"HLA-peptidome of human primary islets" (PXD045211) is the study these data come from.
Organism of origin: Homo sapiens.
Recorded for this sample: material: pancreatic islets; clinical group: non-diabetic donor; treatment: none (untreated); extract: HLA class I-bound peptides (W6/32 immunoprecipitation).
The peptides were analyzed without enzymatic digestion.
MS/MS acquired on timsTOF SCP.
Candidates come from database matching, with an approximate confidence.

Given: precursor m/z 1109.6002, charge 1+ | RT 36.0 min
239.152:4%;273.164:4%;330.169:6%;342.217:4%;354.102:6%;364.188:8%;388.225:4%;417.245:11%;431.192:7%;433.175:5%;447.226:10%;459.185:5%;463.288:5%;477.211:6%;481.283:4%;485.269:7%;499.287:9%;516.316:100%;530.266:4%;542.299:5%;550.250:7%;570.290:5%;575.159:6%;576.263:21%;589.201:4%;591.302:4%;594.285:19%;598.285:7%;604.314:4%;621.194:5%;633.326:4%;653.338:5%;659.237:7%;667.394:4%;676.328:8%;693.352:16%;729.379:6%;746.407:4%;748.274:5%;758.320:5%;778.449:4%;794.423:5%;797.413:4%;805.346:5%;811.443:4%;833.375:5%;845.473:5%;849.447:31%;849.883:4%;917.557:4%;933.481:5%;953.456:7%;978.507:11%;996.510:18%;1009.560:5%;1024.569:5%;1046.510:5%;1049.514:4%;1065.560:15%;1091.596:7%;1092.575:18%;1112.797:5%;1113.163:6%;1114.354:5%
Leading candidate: TYVTEVREL (99%)
Modified residues: none
Elemental formula: C49H80N12O17
Theoretical neutral mass: 1108.5764 Da
Precursor error: +14.9 ppm
Precursor neutral mass: 1108.593 Da
Order taken from the database: T1-Y2, T4-E5
Labelled peaks:
  330.17 internal VTE
  364.19 b3
  417.25 y3
  447.23 b4-H2O
  499.29 y4-NH3
  516.32 y4
  576.26 b5-H2O
  594.29 b5
  693.35 b6
  729.38 y6-NH3
  746.41 y6
  845.47 y7
  849.45 b7
  978.51 b8
  1091.60 prec-H2O
  1092.58 prec-NH3